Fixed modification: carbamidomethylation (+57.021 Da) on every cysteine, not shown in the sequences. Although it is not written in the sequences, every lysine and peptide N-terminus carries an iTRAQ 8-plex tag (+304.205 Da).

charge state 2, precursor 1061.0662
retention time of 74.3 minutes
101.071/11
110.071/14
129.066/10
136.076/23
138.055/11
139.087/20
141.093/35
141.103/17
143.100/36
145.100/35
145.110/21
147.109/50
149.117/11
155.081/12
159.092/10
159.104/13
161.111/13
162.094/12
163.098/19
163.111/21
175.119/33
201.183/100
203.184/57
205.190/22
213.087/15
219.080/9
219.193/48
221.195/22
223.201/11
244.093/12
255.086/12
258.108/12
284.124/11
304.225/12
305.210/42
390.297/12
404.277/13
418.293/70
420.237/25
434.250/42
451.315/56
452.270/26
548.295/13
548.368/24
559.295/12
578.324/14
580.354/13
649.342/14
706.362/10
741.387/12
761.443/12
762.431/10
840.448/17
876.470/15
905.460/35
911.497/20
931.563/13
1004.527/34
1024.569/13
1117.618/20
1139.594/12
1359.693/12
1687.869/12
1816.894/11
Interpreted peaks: y1 175.12, y6 559.30, y7 706.36, y10 905.46, y14 1359.69, y17 1687.87, b1 434.25, b2 548.30, b3 649.34, b4 762.43, b5 876.47, b6 1004.53, b7 1117.62, imm Q 101.07, cleaved tag 305.21
Match: ENTLNQLVGAAFGAAGQR
Reliability: 0.99
Error: -4.8 ppm | Bond coverage: 11 of 17 | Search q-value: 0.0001

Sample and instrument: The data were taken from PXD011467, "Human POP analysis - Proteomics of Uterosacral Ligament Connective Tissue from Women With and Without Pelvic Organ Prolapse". Organism: Homo sapiens. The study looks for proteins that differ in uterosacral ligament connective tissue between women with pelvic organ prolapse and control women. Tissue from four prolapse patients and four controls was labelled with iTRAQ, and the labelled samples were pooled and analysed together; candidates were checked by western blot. Recorded for this sample: material: uterosacral ligament connective tissue. Cleavage enzyme: trypsin. MS instrument: Q Exactive.